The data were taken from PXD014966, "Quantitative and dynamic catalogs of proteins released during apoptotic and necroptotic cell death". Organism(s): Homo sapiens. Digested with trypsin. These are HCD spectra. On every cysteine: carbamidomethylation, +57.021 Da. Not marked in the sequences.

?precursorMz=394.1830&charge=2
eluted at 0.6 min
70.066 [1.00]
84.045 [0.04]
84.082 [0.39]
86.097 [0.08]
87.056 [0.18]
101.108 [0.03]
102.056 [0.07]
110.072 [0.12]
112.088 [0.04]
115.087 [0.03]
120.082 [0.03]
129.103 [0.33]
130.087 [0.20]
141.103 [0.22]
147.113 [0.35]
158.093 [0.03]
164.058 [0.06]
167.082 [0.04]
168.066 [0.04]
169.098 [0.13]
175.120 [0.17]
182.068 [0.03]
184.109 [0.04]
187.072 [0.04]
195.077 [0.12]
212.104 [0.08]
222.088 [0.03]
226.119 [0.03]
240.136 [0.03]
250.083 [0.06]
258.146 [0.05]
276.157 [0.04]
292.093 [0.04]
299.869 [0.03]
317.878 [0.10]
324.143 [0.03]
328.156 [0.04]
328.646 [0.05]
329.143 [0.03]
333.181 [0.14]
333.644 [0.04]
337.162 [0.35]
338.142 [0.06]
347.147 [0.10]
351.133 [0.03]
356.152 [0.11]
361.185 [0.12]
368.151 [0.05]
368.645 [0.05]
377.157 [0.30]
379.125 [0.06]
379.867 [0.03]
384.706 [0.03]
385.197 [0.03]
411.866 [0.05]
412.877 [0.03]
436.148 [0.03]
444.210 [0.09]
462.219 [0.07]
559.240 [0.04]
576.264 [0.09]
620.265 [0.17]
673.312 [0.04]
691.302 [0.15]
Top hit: NPNEGEK (high, 99%)
Modifications: none
Chemical formula: C31H50N10O14
Calculated monoisotopic mass: 786.3508 Da
Mass error: +0.8 ppm
Explained intensity: 58%
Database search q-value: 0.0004
Protein match: DnaJ homolog subfamily A member 1 (DNAJA1, P31689)
Location: 38-44
Species: Homo sapiens
Observed mass: 786.351 Da
Residues the ladder does not order: none
Ions assigned:
y1+: 147.11
y2+: 276.16
y3+: 333.18
y4+: 462.22
y5+: 576.26
y6+: 673.31
y6++: 337.16
b2+: 212.10
y1-H2O+: 129.10
y1-NH3+: 130.09
y2-H2O+: 258.15
y4-H2O+: 444.21
y5-NH3+: 559.24
y6-H2O++: 328.16
y6-NH3++: 328.65
b2-NH3+: 195.08
a1+: 87.06
a2+: 184.11
int. EG: 187.07
imm(P): 70.07
imm(E-H2O): 84.05
imm(K-NH3): 84.08
imm(K): 101.11
imm(E): 102.06